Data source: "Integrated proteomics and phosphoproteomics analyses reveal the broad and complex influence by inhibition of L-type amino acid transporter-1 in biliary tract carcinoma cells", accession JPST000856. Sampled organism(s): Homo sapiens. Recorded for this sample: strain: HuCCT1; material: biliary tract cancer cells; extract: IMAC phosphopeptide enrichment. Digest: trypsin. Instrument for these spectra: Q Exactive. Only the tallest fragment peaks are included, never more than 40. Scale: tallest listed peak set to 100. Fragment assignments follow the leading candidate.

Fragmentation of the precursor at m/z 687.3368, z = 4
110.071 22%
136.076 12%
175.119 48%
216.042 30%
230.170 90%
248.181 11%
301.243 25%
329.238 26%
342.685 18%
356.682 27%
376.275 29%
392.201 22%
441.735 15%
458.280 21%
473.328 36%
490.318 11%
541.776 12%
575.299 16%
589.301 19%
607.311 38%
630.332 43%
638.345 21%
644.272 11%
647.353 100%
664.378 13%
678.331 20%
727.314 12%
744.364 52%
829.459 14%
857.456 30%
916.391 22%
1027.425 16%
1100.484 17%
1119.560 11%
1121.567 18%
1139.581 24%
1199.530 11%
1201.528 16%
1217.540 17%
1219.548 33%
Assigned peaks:
ion	m/z
y1	376.275
y2	490.318
b5	575.299
b6 2+	356.682
b7 2+	392.201
b8 2+	441.735
b10 2+	541.776
y5-NH3	829.459
immonium H	110.071
whole tag	230.170
Plausible peptides:
#1 (+229.16)-SGGSGHAVAEPAS(+79.97)PEQELDQNK(+229.16) (high)
Modified residues: a TMT 6/10/11-plex tag on the N-terminus, phosphorylation on S13 and a TMT 6/10/11-plex tag on K22
Molecular formula: C106[13C]8H183N30[15N]2O44P
From protein: Proliferation marker protein Ki-67 (MKI67, P46013)
Protein's organism: Homo sapiens
Neutral mass: 2745.318 Da